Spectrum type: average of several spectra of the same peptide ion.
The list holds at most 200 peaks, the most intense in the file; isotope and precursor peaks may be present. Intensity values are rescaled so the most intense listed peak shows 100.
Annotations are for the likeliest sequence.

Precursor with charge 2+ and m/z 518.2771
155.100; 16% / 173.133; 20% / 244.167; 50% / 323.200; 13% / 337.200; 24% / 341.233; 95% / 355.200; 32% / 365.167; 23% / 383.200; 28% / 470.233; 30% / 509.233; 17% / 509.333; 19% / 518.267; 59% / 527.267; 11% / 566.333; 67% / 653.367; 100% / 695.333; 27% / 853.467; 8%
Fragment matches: y2+ +PK 244.167, y3+ +P 341.233, y6+ +GPA 566.333, y7+ +S 653.367, y9+ +SI 853.467, b4+ 383.200, b5+ +S 470.233, b6+ +G 527.267, b8+ +PA 695.333, b6-H2O+ 509.233, a4+ 355.200
Assignment: Q[Gln->pyro-Glu]ASISGPAPPK (0.99)
Elemental formula: C46H74N12O15 | Explained intensity: 73% | Protein: Synapsin-1 (Syn1, P09951) | Species: Rattus norvegicus | Order not shown by the fragments: Q1-A2, S3-I4, P7-A8, P10-K11

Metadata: Taxonomy: Rattus norvegicus. Which fragmentation method? CID.